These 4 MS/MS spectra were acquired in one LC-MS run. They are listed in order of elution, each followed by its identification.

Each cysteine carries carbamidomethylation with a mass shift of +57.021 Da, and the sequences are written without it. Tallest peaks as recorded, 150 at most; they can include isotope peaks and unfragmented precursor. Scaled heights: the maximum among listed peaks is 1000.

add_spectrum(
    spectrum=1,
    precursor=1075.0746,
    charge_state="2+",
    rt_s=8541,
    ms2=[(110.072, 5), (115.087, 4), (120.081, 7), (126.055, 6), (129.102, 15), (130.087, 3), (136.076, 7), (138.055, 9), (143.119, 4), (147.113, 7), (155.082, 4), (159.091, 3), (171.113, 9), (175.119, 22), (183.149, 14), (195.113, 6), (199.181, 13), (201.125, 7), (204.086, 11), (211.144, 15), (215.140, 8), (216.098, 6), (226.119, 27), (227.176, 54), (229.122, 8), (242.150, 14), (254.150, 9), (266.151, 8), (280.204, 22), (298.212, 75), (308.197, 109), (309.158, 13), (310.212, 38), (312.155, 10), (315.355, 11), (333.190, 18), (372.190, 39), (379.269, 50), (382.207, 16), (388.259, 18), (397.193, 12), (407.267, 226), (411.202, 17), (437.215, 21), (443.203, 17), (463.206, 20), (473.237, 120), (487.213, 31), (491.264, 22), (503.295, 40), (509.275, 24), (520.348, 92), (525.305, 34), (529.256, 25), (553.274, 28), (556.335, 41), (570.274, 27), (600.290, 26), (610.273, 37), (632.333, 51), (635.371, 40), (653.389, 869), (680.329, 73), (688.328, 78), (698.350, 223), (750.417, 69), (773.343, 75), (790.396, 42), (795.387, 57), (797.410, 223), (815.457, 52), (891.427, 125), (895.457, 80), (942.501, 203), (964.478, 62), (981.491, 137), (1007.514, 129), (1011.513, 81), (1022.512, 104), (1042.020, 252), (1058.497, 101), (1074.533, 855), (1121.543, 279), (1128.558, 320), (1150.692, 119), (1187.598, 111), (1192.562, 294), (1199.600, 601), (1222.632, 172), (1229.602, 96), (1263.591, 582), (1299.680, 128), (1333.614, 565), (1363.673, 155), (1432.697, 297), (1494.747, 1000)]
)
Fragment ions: 556.335 is y5, 653.389 is y6 +P, 372.190 is b4, 473.237 is b5 +T, 698.350 is b7 +PQ, 795.387 is b8 +P, 981.491 is b10 +SV, 1222.632 is b12 +LQ, 1494.747 is b15 +SAN, 229.122 is y2-H2O, 635.371 is y6-H2O, 750.417 is y7-NH3, 680.329 is b7-H2O, 964.478 is b10-NH3, 1363.673 is b14-NH3, 942.501 is b19-NH3++, 216.098 is a3, 308.197 is internal PPI, 309.158 is internal NPP, 310.212 is internal PIV, 407.267 is internal PPIV, 509.275 is internal PQPSV, 520.348 is internal PPIVI, 525.305 is internal PSVLQ
Peptide: AGDKTPQPSVLQSANPPIVID isolated at M+2
Conf.: 85%
Alternative assignments: none of these (prob. 15%)

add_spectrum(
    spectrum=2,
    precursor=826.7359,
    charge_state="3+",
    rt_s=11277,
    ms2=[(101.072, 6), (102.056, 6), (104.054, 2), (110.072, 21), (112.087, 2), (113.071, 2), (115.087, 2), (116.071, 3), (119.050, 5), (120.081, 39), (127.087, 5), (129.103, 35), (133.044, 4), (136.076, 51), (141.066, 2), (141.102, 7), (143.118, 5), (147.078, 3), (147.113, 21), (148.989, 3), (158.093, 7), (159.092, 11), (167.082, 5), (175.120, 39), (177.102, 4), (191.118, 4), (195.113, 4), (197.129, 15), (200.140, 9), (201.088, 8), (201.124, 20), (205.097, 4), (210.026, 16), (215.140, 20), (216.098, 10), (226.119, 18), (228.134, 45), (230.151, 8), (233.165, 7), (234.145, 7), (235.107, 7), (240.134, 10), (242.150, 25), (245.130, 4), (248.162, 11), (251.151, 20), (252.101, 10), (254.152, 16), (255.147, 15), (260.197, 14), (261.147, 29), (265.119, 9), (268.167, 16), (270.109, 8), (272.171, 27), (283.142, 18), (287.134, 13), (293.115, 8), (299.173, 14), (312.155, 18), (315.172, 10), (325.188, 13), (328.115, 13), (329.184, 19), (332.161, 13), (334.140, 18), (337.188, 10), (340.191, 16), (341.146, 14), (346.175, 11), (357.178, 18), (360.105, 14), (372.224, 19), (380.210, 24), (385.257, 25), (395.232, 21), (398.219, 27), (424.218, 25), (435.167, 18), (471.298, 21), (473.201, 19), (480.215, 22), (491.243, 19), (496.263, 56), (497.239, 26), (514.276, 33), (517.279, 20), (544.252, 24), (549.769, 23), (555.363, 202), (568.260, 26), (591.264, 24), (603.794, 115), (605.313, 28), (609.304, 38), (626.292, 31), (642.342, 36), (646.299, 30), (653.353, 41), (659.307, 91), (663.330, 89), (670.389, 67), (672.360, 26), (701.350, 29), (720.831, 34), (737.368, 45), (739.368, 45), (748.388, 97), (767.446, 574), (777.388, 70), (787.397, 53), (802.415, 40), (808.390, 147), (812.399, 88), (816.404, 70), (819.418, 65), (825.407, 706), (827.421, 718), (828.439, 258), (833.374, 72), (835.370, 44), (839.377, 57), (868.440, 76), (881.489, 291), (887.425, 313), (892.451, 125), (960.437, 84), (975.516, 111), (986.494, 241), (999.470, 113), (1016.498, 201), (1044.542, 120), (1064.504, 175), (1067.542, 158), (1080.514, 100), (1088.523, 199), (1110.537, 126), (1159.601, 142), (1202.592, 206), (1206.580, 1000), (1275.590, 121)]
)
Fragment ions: 175.120 is y1 +R, 272.171 is y2 +P, 385.257 is y3 +L, 555.363 is y5 +GL, 670.389 is y6 +D, 767.446 is y7 +P, 881.489 is y8 +N, 1044.542 is y9 +Y, 787.397 is b7, 1088.523 is b10 +VMA, 158.093 is y1-NH3, 255.147 is y2-NH3, 653.353 is y6-NH3, 514.276 is y9-NH3++, 868.440 is b8-H2O, 999.470 is b9-H2O, 270.109 is internal PDG, 360.105 is internal DDE, 102.056 is imm E, 104.054 is imm M, 112.087 is imm R-NH3, 136.076 is imm Y
Peptide: VDDELKSVMAEESYNPDGLLPR isolated at M+1
Conf.: 90%

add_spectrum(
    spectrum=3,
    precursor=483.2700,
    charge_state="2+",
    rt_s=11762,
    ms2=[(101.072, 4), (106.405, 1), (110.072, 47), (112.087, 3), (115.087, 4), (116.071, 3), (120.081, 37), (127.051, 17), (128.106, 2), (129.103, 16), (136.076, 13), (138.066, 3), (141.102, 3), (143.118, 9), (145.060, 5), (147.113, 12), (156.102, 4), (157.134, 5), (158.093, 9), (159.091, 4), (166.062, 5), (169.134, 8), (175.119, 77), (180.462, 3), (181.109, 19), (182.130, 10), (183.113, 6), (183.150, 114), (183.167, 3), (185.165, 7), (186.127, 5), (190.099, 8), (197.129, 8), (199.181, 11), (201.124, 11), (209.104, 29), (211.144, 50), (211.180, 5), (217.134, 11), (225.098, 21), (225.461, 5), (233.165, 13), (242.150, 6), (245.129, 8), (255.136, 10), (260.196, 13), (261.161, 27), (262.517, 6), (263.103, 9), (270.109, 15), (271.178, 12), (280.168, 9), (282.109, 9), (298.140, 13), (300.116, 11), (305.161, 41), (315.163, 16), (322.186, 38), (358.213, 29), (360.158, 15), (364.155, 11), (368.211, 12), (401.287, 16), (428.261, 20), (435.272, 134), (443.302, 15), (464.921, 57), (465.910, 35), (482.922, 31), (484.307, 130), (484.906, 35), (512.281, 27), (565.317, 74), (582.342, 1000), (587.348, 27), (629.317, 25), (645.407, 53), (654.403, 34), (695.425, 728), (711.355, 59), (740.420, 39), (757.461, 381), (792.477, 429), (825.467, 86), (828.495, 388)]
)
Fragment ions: 175.119 is y1 +R, 322.186 is y2 +F, 435.272 is y3 +L, 582.342 is y4 +F, 695.425 is y5 +L, 792.477 is y6 +P, 270.109 is b3 +GDP, 158.093 is y1-NH3, 305.161 is y2-NH3, 565.317 is y4-NH3, 145.060 is a2, 183.150 is internal PL-CO, 211.144 is internal PL, 233.165 is internal LF-CO, 261.161 is internal LF, 358.213 is internal PLF, 112.087 is imm R-NH3, 120.081 is imm F
Peptide: GDPLFLFR isolated at M+1
Conf.: 99%

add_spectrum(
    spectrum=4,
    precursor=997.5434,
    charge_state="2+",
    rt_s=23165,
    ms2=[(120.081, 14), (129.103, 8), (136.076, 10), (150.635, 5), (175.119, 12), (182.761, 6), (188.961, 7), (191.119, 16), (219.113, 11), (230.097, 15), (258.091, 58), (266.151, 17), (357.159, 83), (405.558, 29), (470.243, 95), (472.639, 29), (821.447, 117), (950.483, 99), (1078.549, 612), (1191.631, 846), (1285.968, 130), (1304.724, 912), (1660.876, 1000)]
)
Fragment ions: 175.119 is y1 +R, 821.447 is y7, 950.483 is y8 +E, 1078.549 is y9 +Q, 1191.631 is y10 +L, 1304.724 is y11 +L, 1660.876 is y14 +PCV, 219.113 is b2 +AF, 191.119 is a2, 230.097 is internal PC-CO, 258.091 is internal PC, 357.159 is internal PCV, 470.243 is internal LPCV, 120.081 is imm F
Peptide: AFLPCVLLQEFSLAVER isolated at M+2
Conf.: 99%

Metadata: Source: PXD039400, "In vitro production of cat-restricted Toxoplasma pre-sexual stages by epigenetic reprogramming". Species listed for the study: Homo sapiens and Toxoplasma gondii RH. Conditions of this sample: strain: RH AP2XII-1 mAID / AP2XI-2 mAID; material: infected human foreskin fibroblast cells; genotype: AP2XII-1 and AP2XI-2 conditional double knockdown (auxin-inducible degron); treatment: indole-3-acetic acid (AP2 depletion); time: 48 h; medium: DMEM with 10% fetal bovine serum. For digestion, trypsin was used. The instrument used was Q Exactive HF.